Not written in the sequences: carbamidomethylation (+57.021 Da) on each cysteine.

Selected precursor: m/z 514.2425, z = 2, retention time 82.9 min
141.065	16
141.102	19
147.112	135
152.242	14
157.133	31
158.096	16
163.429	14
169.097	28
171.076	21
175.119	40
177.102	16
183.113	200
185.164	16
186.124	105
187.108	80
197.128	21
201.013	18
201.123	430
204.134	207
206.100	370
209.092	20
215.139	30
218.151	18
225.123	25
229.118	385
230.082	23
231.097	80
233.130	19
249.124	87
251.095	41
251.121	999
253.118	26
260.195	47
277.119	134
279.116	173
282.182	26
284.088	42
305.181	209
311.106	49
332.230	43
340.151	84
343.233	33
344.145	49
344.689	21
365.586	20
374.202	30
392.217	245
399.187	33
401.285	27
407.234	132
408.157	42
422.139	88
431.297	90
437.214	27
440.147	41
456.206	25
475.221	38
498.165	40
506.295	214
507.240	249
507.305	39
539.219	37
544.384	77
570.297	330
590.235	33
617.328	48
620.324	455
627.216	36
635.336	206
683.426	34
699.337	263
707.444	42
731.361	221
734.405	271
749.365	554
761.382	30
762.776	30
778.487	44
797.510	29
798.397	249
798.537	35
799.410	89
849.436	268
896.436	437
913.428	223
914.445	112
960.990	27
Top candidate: MFELDSTGK
Confidence: 99%
Not ruled out: none in contention
Formula: C44H70N10O16S; Calculated mass: 1026.4692 Da; Matched intensity: 44%; Bond coverage: 8 of 8; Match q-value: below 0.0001; Measured neutral mass: 1026.470 Da; Residues whose order the peaks leave open: none
Assigned peaks:
| m/z | ion |
|---|---|
| 147.112 | y1 |
| 186.124 | y2-H2O |
| 187.108 | y2-NH3 |
| 204.134 | y2 |
| 249.124 | int. FE-CO |
| 251.121 | a2 |
| 277.119 | int. FE |
| 279.116 | b2 |
| 305.181 | y3 |
| 374.202 | y4-H2O |
| 392.217 | y4 |
| 408.157 | b3 |
| 507.240 | y5 |
| 620.324 | y6 |
| 731.361 | y7-H2O |
| 749.365 | y7 |
| 896.436 | y8 |
Probably co-isolated: LDVEYM(ox)IK/2 at m/z 513.76, with b2 229.118, y2 260.195, y3 407.234, y4 570.297, y5 699.337, y7 913.428

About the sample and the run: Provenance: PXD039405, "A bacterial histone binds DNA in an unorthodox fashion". Sample details: organism: Bdellovibrio bacteriovorus; material: cells; extract: whole cell extract; method: Q Exactive, HCD, 120 min gradient. Proteolysis: trypsin. The data were collected using HCD fragmentation.